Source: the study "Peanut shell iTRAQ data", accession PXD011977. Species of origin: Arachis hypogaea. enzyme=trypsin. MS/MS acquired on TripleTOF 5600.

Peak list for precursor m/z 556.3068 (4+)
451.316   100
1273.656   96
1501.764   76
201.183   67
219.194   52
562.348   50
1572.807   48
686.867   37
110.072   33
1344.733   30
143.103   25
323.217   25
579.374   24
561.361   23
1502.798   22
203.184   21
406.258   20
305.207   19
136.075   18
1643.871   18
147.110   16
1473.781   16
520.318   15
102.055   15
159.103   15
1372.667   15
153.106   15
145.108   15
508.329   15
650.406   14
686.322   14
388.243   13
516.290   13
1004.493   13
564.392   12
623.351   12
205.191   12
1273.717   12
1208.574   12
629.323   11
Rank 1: (itraq8)-TWQGRPENVEAAQK(itraq8)
Conf.: 99%
Competing matches: n/a
Modified residues: an iTRAQ 8-plex tag on the N-terminus and an iTRAQ 8-plex tag on K14
Formula: C83[13C]14H156N28[15N]2O29
Precursor error: -3.8 ppm
Matched intensity: 49%
Bonds covered: 8 of 13
Measured neutral mass: 2221.198 Da
Residues whose order the peaks leave open: W2-Q3, G4-N8
Assigned peaks: 451.316 = y1 | 1273.656 = b8 | 1501.764 = b10 | 562.348 = y2-17 | 1572.807 = b11 | 686.867 = b9^2+ | 579.374 = y2 | 561.361 = y2-18 | 1502.798 = y11 | 406.258 = b1 | 102.055 = imm. E | 650.406 = y3